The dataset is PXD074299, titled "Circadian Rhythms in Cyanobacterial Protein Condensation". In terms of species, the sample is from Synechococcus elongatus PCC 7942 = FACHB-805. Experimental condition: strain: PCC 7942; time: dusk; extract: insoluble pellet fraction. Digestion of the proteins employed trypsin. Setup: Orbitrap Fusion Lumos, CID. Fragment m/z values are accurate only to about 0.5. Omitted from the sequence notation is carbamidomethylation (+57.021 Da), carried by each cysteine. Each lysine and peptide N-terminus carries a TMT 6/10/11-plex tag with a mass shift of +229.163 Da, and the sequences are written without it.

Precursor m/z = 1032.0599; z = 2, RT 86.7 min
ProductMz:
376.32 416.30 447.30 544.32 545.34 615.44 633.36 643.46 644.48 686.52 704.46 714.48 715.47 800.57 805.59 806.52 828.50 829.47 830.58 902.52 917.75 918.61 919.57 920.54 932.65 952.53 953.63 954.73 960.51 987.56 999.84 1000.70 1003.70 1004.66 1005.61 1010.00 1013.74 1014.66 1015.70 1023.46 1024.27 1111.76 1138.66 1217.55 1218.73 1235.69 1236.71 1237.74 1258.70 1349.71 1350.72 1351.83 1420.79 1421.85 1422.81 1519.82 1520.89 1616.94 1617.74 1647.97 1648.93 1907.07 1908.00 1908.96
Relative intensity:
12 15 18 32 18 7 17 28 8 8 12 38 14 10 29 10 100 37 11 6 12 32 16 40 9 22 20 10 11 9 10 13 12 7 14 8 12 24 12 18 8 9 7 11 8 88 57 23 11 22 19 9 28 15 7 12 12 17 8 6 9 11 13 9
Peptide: WQVANPWFTAGEAK
Probability correct: 0.99
Modifications: only the fixed ones; Precursor mass error: +0.5 ppm; Matched intensity: 62%; Source protein: Glutathione synthetase (gshB, O32463); Position in protein: 68-81; Organism: Synechococcus elongatus; Precursor neutral mass: 2062.105 Da; Order not shown by the fragments: G11-E12
Annotation: [(376.32, "y_1"), (416.30, "b_1"), (447.30, "y_2"), (544.32, "b_2"), (633.36, "y_4"), (643.46, "b_3"), (644.48, "b_3+i"), (686.52, "a_4 or y_5-H2O"), (704.46, "y_5"), (714.48, "b_4"), (715.47, "b_4+i"), (800.57, "a_5"), (805.59, "y_6"), (806.52, "y_6+i"), (828.50, "b_5"), (829.47, "b_5+i"), (952.53, "y_7"), (1111.76, "b_7"), (1138.66, "y_8"), (1235.69, "y_9"), (1236.71, "y_9+i"), (1258.70, "b_8"), (1349.71, "y_10"), (1350.72, "y_10+i"), (1420.79, "y_11"), (1421.85, "y_11+i"), (1519.82, "y_12"), (1520.89, "y_12+i"), (1616.94, "b_12"), (1647.97, "y_13")]